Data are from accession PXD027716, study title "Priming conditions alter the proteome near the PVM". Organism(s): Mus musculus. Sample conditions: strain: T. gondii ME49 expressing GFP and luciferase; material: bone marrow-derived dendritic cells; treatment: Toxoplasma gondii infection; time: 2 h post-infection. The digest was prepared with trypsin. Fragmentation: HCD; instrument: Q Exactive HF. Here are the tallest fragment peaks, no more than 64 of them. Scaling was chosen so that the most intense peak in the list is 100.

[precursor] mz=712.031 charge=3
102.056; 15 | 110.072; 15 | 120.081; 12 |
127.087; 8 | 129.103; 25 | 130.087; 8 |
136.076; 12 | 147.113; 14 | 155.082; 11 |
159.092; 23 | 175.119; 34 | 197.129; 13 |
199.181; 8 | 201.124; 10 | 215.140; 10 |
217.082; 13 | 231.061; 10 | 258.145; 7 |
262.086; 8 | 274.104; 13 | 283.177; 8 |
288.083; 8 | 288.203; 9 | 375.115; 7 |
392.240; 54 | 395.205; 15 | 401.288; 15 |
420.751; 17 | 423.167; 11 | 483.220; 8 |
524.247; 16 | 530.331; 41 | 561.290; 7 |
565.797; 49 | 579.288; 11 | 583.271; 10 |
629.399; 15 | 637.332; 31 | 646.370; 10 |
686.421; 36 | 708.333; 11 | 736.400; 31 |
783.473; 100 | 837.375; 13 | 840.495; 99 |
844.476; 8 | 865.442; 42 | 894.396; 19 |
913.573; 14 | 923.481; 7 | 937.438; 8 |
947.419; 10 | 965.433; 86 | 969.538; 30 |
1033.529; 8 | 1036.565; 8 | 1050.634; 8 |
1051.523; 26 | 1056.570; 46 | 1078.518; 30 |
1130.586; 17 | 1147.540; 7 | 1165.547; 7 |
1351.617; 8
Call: GVGDHLEEGALSEGPGVELLR
Confidence: 0.99
PTMs: none; Calculated monoisotopic mass: 2133.0702 Da; Explained intensity: 64%; Bonds covered: 15 of 20; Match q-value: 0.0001; Organism: Mus musculus; Precursor neutral mass: 2133.071 Da; Order not fixed by the main ion series: G1-L6
Identified fragments: Imm-E 102.06 | Imm-H 110.07 | internal GP-CO 127.09 | a2+ 129.10 | internal GP 155.08 | y1+ 175.12 | internal LS 201.12 | internal SE 217.08 | internal SEG 274.10 | y2+ 288.20 | y7++ 392.24 | y3+ 401.29 | y8++ 420.75 | b10++ 483.22 | y4+ 530.33 | b6+ 579.29 | y5+ 629.40 | y6+ 686.42 | b7+ 708.33 | y7+ 783.47 | b8+ 837.38 | y8+ 840.50 | b9+ 894.40 | a10+ 937.44 | b10-H2O+ 947.42 | b10+ 965.43 | y9+ 969.54 | y10+ 1056.57 | b11+ 1078.52 | b12-H2O+ 1147.54 | b12+ 1165.55 | b14+ 1351.62